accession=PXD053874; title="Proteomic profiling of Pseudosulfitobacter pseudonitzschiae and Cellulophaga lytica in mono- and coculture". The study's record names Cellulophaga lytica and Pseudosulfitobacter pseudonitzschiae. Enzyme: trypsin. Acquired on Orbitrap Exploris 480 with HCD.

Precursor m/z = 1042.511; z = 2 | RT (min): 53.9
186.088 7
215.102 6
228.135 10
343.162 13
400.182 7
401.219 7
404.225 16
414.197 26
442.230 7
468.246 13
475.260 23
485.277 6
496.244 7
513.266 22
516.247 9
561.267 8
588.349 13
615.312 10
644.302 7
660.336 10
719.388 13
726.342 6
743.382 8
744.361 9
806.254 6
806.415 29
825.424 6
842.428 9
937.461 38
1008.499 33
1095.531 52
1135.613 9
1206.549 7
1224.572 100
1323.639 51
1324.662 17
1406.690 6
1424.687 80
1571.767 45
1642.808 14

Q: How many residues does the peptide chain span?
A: A total of 20 residues.

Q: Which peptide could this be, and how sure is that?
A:
#1 VDLNAFTVESAMSMIAGTAR [99%]

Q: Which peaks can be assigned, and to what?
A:
186.088 → int(NA)
215.102 → b2
228.135 → int(LN)
343.162 → int(DLN)
404.225 → y4
414.197 → int(DLNA)
442.230 → b4
475.260 → y5
496.244 → b5-NH3
513.266 → b5
588.349 → y6
660.336 → b6
719.388 → y7
743.382 → b7-H2O
744.361 → b7-NH3
806.415 → y8
937.461 → y9
1008.499 → y10
1095.531 → y11
1206.549 → y12-H2O
1224.572 → y12
1323.639 → y13
1406.690 → y14-H2O
1424.687 → y14
1571.767 → y15
1642.808 → y16